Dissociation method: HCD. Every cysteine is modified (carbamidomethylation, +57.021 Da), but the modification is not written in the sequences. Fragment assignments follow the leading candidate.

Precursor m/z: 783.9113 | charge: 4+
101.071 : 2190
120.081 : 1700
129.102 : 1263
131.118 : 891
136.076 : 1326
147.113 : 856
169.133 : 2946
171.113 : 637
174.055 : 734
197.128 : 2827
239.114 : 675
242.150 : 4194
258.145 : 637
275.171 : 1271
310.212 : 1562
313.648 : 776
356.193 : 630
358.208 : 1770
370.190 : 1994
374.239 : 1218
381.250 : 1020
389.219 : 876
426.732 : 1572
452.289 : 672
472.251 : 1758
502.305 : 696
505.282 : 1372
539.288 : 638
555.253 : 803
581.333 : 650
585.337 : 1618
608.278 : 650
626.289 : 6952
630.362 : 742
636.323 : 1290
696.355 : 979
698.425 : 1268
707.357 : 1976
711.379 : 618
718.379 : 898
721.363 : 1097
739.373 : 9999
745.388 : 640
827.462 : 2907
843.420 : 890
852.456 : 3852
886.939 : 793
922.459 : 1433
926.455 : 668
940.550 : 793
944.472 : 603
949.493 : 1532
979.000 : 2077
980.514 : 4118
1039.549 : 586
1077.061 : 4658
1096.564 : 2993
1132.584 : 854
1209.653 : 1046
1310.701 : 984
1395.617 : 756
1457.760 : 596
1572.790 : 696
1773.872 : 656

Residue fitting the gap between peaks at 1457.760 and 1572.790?
The two peaks differ by 115.030; this matches aspartate (D), residue mass 115.027.

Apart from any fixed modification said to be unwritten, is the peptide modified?
The answer is no.

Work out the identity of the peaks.
101.071: Imm-Q, 120.081: Imm-F, 169.133: internal-PV-CO, 197.128: internal-PV, 239.114: b2, 242.150: internal-LQ, 310.212: internal-PVL, 313.648: b6++, 370.190: b7++, 381.250: internal-PVLA, 389.219: y3, 426.732: b8++, 452.289: internal-ILQP, 539.288: b10++, 555.253: b5, 581.333: internal-PVLAAE, 608.278: b6-H2O, 626.289: b6, 711.379: a7, 718.379: y19+++, 721.363: b7-H2O, 739.373: b7, 852.456: b8, 886.939: y15++, 922.459: y16++, 949.493: y8, 979.000: y17++, 980.514: b9, 1077.061: y19++, 1096.564: y9, 1132.584: y20-NH3++, 1209.653: y10, 1310.701: y11, 1457.760: y12, 1572.790: y13

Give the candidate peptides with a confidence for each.
- THTSQAILQPVLAAEDFTIFKAMMVQKN 99%

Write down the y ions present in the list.
y3, y8, y9, y10, y11, y12, y13, y15, y16, y17 and y19.

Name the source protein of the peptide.
Cilia- and flagella-associated protein 36 (CFAP36, Q96G28), residues 90 to 117.

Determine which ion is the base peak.
Identity of m/z 739.373: b7 - the first 7 residues (THTSQAI), charge 1+.

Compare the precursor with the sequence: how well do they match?
The mass error is +0.4 ppm, as the calculated m/z is 783.9110.